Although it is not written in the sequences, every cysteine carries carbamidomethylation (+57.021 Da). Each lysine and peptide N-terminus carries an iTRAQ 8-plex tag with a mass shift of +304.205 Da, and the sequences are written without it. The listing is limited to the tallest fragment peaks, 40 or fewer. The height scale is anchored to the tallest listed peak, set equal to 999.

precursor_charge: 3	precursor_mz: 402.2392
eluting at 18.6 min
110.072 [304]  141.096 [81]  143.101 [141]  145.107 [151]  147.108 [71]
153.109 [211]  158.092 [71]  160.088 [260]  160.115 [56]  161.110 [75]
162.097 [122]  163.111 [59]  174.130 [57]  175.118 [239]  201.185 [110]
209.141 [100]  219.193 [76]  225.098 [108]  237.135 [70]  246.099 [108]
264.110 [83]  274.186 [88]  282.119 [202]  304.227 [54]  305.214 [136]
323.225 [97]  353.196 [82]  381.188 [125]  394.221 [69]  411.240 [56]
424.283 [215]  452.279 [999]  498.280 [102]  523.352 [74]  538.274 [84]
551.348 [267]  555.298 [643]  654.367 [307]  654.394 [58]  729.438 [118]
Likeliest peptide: FVVGSHVR
Certainty: 99%
Formula: C48[13C]7H89N16[15N]O13
Calculated mass: 1203.7031 Da
Precursor mass error: -6.1 ppm
Matched intensity: 69%
Bonds covered: 7 of 7
Source protein: DNA replication licensing factor MCM2 (Mcm2, P97310)
Taxon: Mus musculus
Order not shown by the fragments: none
Fragment annotation: imm H 110.072, y1-NH3 158.092, y1 175.118, int(HV-CO) 209.141, int(SH) 225.098, int(HV) 237.135, int(GSH-H2O) 264.110, y2 274.186, int(GSH) 282.119, whole tag 305.214, int(VGSH) 381.188, y3-NH3 394.221, y3 411.240, a1 424.283, b1 452.279, y4 498.280, a2 523.352, y5-NH3 538.274, b2 551.348, y5 555.298, y6 654.367

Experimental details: The material is from Mus musculus. Sample details: material: cultured fibroblast cells; time: 24 h treatment; medium: DMEM with 10% fetal bovine serum; mixed in run: normal NIH-3T3 and Ras-transformed NIH-3T3 cells treated with vehicle (DMSO), geldanamycin, PU-H71 or pochoxime A. Protease for the digest: trypsin. The experiment used TripleTOF 5600 as its mass spectrometer.